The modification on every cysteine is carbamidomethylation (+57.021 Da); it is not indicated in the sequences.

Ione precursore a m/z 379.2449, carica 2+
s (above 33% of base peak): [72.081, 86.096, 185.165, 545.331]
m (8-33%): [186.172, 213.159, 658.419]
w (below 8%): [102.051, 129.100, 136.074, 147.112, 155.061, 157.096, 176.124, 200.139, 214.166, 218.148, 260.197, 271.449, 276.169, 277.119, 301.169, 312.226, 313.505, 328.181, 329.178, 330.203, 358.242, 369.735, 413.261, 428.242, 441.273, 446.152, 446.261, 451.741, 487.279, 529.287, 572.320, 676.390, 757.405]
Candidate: VIVEVAK
Estimated confidence: 0.99
Mods: none
Formula: C35H64N8O10
Bond coverage: 6 of 6
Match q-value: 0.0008
Protein match: Serine/arginine-rich splicing factor 4 (L484_017255, W9RFT1)
Measured neutral mass: 756.475 Da
Order taken from the database: none
Peaks accounted for: imm V at 72.081, imm L/I at 86.096, y1 at 147.112, a2 at 185.165, y2-H2O at 200.139, b2 at 213.159, y2 at 218.148, b3 at 312.226, b4 at 441.273, y4 at 446.261, y5 at 545.331, y6 at 658.419

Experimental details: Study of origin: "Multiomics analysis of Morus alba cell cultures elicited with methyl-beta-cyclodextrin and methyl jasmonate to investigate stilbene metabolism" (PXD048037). Species: Morus alba. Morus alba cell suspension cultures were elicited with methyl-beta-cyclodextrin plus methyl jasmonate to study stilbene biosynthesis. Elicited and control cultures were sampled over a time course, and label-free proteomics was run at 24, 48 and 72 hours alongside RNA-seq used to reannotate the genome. The digesting enzyme was trypsin. Data were collected with CID fragmentation on 6550 iFunnel Q-TOF LC/MS.